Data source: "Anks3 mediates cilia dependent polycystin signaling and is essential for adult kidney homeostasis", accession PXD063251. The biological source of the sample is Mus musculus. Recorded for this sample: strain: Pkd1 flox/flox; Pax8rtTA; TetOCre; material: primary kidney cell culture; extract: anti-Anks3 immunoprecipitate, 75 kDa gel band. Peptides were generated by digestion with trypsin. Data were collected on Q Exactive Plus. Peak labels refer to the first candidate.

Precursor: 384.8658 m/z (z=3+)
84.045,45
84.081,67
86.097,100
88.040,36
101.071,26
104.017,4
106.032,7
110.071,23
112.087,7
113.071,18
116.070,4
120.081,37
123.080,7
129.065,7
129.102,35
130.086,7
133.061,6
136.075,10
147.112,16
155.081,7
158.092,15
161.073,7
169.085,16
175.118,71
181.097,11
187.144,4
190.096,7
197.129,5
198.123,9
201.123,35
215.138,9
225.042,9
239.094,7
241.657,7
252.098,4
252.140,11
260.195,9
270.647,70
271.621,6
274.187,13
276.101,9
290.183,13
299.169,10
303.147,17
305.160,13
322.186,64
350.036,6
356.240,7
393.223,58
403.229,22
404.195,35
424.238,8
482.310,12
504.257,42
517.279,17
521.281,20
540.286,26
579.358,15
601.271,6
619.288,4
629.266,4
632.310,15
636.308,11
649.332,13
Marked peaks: y1 +R = 175.118, y2 +F = 322.186, y3 +A = 393.223, y4 +Q = 521.281, y5 +D = 636.308, b2 +KC(+71.04) = 303.147, b3 +T = 404.195, b4 +L = 517.279, b5 +D = 632.310, y1-NH3 = 158.092, y2-NH3 = 305.160, y4-NH3 = 504.257, y5-NH3 = 619.288, int(TL-CO) = 187.144, int(TL-H2O) = 197.129, int(TL) = 215.138, int(C(+71.04)T) = 276.101, imm(Q-NH3) = 84.045, imm(K-NH3) = 84.081, imm(L/I) = 86.097, imm(D) = 88.040, imm(Q) = 101.071, imm(R-NH3) = 112.087, imm(F) = 120.081
ID: KC(+71.04)TLDQAFR
How sure: likely, 75%
Runners-up: nothing close
Observed mass: 1151.576 Da